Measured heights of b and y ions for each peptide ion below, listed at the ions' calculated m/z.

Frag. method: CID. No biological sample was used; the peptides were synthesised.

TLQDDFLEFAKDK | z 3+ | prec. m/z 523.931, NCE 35
1227.59 ... 1 <y10>;
1180.55 ... 1 <b10>;
1112.56 ... 1 <y9>;
1109.52 ... 1 <b9>;
997.54 ... 2 <y8>;
962.45 ... 2 <b8>;
850.47 ... 1 <y7>;
833.40 ... 1 <b7>;
737.38 ... 4 <y6>;
734.87 ... 37 <y12(2+)>;
720.32 ... 3 <b6>;
712.34 ... 6 <b12(2+)>;
678.33 ... 999 <y11(2+)>;
654.83 ... 1 <b11(2+)>;
614.30 ... 60 <y10(2+)>;
608.34 ... 6 <y5>;
573.25 ... 2 <b5>;
556.78 ... 14 <y9(2+)>;
499.27 ... 11 <y8(2+)>;
461.27 ... 3 <y4>;
458.22 ... 2 <b4>;
425.74 ... 2 <y7(2+)>;
390.23 ... 1 <y3>;
369.20 ... 1 <y6(2+)>;
343.20 ... 3 <b3>;
304.67 ... 3 <y5(2+)>;
262.14 ... 2 <y2>;
231.14 ... 1 <y4(2+)>;
215.14 ... 61 <b2>;
147.11 ... 1 <y1>

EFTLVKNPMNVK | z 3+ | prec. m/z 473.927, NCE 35
929.52 ... 4 <y8>;
929.51 ... 4 <b8>;
832.46 ... 25 <b7>;
830.46 ... 11 <y7>;
718.41 ... 11 <b6>;
702.36 ... 38 <y6>;
645.87 ... 23 <y11(2+)>;
637.33 ... 5 <b11(2+)>;
590.32 ... 38 <b5>;
588.32 ... 507 <y5>;
587.80 ... 8 <b10(2+)>;
572.33 ... 593 <y10(2+)>;
521.81 ... 173 <y9(2+)>;
491.26 ... 33 <y4>;
491.25 ... 33 <b4>;
465.27 ... 999 <y8(2+)>;
465.26 ... 999 <b8(2+)>;
416.73 ... 376 <b7(2+)>;
415.73 ... 734 <y7(2+)>;
378.17 ... 12 <b3>;
360.22 ... 193 <y3>;
359.71 ... 6 <b6(2+)>;
351.68 ... 57 <y6(2+)>;
294.66 ... 493 <y5(2+)>;
277.12 ... 20 <b2>;
246.18 ... 9 <y2>;
246.14 ... 9 <y4(2+)>;
147.11 ... 8 <y1>

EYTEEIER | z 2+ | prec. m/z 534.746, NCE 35
939.44 ... 57 <y7>;
894.37 ... 163 <b7>;
776.38 ... 489 <y6>;
765.33 ... 49 <b6>;
675.33 ... 498 <y5>;
652.25 ... 29 <b5>;
546.29 ... 858 <y4>;
523.20 ... 129 <b4>;
470.22 ... 330 <y7(2+)>;
417.25 ... 999 <y3>;
394.16 ... 55 <b3>;
388.69 ... 542 <y6(2+)>;
338.17 ... 81 <y5(2+)>;
304.16 ... 926 <y2>;
293.11 ... 126 <b2>;
175.12 ... 464 <y1>

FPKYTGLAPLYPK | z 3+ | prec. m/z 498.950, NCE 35
1088.61 ... 1 <b10>;
975.53 ... 1 <b9>;
878.48 ... 220 <b8>;
858.51 ... 9 <y8>;
807.44 ... 174 <b7>;
801.49 ... 14 <y7>;
694.36 ... 57 <b6>;
688.40 ... 200 <y6>;
674.87 ... 54 <b12(2+)>;
674.39 ... 54 <y12(2+)>;
637.33 ... 14 <b5>;
626.34 ... 45 <b11(2+)>;
617.37 ... 999 <y5>;
544.81 ... 18 <b10(2+)>;
536.29 ... 12 <b4>;
520.31 ... 46 <y4>;
488.27 ... 36 <b9(2+)>;
480.28 ... 57 <y9(2+)>;
439.74 ... 854 <b8(2+)>;
429.76 ... 9 <y8(2+)>;
407.23 ... 43 <y3>;
404.22 ... 253 <b7(2+)>;
401.25 ... 26 <y7(2+)>;
373.22 ... 15 <b3>;
347.68 ... 12 <b6(2+)>;
344.71 ... 291 <y6(2+)>;
319.17 ... 7 <b5(2+)>;
309.19 ... 707 <y5(2+)>;
245.13 ... 8 <b2>;
244.17 ... 31 <y2>;
187.12 ... 2 <b3(2+)>;
147.11 ... 3 <y1>